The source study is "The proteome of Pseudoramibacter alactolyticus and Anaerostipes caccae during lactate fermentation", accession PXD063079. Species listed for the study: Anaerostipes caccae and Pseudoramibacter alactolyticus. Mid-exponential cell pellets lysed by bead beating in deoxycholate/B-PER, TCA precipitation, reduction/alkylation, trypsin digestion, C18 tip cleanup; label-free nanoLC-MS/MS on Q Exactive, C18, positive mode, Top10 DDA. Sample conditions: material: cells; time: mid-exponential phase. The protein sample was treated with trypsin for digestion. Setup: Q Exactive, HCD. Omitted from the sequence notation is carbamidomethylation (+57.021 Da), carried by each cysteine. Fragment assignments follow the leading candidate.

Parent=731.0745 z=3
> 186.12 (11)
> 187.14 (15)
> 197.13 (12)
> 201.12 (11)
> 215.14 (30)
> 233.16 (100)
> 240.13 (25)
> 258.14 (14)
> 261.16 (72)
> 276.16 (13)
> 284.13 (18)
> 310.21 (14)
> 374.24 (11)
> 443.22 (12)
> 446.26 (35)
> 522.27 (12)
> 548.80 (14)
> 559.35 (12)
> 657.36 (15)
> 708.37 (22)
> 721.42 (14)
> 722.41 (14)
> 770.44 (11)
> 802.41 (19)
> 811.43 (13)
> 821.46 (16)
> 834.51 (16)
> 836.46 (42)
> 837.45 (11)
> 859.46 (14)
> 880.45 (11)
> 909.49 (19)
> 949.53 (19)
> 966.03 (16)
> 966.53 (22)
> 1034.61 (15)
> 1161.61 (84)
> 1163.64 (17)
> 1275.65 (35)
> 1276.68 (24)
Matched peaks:
- 276.16: y2 +EK
- 446.26: y4 +GI
- 559.35: y5 +I
- 722.41: y6 +Y
- 836.46: y7 +N
- 949.53: y8 +I
- 1161.61: y10 +PD
- 1275.65: y11 +N
- 802.41: y14²⁺ +AEK
- 909.49: y16²⁺ +TL
- 966.03: y17²⁺ +L
- 261.16: b2 +FL
- 374.24: b3 +L
- 258.14: y2-H2O
- 770.44: b7-H2O
- 233.16: a2
- 187.14: internal LT-CO
- 197.13: internal LT-H2O
- 215.14: internal LT
- 966.53: y17²⁺ iso1
Suggested sequence: FLLTLAEKNPDINYIGIEK (near certain)
Modifications: none; Monoisotopic mass: 2190.1936 Da; Precursor mass error: +3.7 ppm; Cleavages seen: 11 of 18; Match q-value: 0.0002; From protein: tRNA (guanine-N(7)-)-methyltransferase (trmB, B0MFM1); Position in protein: 51-69; Organism: Anaerostipes caccae